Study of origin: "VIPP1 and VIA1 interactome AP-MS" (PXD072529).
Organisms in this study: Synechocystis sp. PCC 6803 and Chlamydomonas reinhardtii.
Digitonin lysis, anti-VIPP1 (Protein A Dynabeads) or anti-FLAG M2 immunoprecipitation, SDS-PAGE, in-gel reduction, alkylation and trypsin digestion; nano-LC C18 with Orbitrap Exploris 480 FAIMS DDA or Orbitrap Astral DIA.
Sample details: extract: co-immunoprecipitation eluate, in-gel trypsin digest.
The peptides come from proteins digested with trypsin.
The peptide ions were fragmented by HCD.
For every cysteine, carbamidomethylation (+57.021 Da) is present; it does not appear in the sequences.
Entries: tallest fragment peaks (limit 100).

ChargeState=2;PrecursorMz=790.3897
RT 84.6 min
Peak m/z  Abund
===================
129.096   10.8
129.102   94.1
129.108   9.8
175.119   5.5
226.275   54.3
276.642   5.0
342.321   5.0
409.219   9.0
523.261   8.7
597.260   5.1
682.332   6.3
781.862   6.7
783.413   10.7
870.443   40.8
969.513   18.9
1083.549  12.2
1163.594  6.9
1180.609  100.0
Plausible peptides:
* (pyro)-QCKPNVSFLNFSR | 0.99
Modifications: cyclisation to pyroglutamate on the N-terminus
Theoretical neutral mass: 1578.7613 Da
Bonds covered: 8 of 12
From protein: Phosphoglycerate dehydrogenase (CHLRE_07g344400v5, A0A2K3DKV5)
Protein positions: 312-324
Taxon: Chlamydomonas reinhardtii
Observed mass: 1578.765 Da
Annotated peaks: 175.119 y1 | 409.219 y3 | 523.261 y4 | 783.413 y6 | 870.443 y7 | 969.513 y8 | 1083.549 y9 | 1180.609 y10